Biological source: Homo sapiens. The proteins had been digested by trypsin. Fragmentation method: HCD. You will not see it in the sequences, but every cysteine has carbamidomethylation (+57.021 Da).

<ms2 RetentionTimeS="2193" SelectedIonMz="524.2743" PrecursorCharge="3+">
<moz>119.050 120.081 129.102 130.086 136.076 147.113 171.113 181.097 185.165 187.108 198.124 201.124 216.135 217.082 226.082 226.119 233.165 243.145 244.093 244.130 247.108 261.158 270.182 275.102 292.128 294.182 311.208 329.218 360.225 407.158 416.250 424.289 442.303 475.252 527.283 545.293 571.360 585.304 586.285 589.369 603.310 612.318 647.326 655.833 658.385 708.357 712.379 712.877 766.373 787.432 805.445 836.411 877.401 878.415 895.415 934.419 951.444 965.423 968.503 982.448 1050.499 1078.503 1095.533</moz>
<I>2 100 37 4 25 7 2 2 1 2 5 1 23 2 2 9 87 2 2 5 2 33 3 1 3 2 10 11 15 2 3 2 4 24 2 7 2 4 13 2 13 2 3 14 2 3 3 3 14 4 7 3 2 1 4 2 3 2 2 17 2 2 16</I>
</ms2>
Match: FLSKLSEYQDVNK (secure, 99%)
Calculated mass: 1569.8039 Da
Intensity explained: 91%
Cleavages seen: 12 of 12
Labelled peaks: immonium F at 120.081, a2 at 233.165, y1-H2O at 129.102, b2 at 261.158, immonium Y at 136.076, y4 at 475.252, internal SK at 216.135, y8 at 982.448, y9 at 1095.533, y3 at 360.225, y6 at 766.373, b11^2+ at 655.833, y5 at 603.310, y5-NH3 at 586.285, internal LSK at 329.218, internal LSK-H2O at 311.208, b7 at 805.445, y1 at 147.113, y2-NH3 at 244.130, internal SK-H2O at 198.124, y7 at 895.415, y5-H2O at 585.304, internal LSKL at 442.303, b7-H2O at 787.432, y1-NH3 at 130.086, y12^2+ isotope at 712.877, internal YQ at 292.128, b11-NH3^2+ at 647.326, y12^2+ at 712.379, internal SKLS at 416.250, y8-NH3 at 965.423, internal QD at 244.093, internal YQD at 407.158, b5 at 589.369, b8 at 968.503, b5-H2O at 571.360, y9-NH3 at 1078.503, y10^2+ at 612.318, y7-H2O at 877.401, y2-H2O at 243.145, internal SE at 217.082, internal LS at 201.124